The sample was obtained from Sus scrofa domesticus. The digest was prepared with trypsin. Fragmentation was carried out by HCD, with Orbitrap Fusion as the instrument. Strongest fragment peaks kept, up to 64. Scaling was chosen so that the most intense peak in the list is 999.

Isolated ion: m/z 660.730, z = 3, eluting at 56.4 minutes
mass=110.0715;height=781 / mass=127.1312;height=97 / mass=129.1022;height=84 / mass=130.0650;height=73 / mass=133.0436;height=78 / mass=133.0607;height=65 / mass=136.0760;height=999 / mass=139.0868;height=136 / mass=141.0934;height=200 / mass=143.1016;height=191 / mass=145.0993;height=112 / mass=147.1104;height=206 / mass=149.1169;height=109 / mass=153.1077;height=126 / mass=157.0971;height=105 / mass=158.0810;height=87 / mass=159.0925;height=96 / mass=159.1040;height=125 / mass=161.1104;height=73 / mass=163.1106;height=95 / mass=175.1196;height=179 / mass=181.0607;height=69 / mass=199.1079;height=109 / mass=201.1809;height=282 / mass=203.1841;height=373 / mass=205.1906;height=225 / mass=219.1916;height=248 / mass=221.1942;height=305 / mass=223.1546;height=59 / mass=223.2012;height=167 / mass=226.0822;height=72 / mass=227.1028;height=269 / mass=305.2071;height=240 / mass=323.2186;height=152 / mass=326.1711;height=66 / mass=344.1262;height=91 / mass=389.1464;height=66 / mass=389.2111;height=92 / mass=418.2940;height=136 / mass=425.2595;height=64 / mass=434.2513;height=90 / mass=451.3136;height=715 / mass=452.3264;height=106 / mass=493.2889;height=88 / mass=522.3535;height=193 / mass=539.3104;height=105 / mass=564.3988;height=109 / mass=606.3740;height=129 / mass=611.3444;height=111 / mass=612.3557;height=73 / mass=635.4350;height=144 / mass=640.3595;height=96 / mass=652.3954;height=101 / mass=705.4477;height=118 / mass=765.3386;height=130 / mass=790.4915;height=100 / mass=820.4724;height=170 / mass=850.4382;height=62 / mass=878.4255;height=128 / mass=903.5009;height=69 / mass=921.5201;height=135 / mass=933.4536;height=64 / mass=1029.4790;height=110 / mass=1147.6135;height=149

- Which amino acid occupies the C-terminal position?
  Lysine, K.

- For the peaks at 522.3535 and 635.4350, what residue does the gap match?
  The peaks are 113.0815 apart, matching leucine or isoleucine (L/I) with residue mass 113.0841.

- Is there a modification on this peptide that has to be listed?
  Yes. Modification entry: an iTRAQ 8-plex tag on the N-terminus and an iTRAQ 8-plex tag on K13.

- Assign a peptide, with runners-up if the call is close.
  [+304.2054]-TSIVDTPEVVLAK[+304.2054] (prob. 99%)

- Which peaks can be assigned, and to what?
  451.3136 y1
493.2889 b2
522.3535 y2
606.3740 b3
635.4350 y3
705.4477 b4
820.4724 b5
903.5009 b6-H2O
921.5201 b6
1147.6135 b8

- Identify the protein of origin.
  Nebulin isoform 3 (A0A481BBQ7), residues 3886 to 3898 (shared; other genes: 66).

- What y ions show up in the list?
  y1, y2 and y3.

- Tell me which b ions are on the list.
  b2, b3, b4, b5, b6 and b8.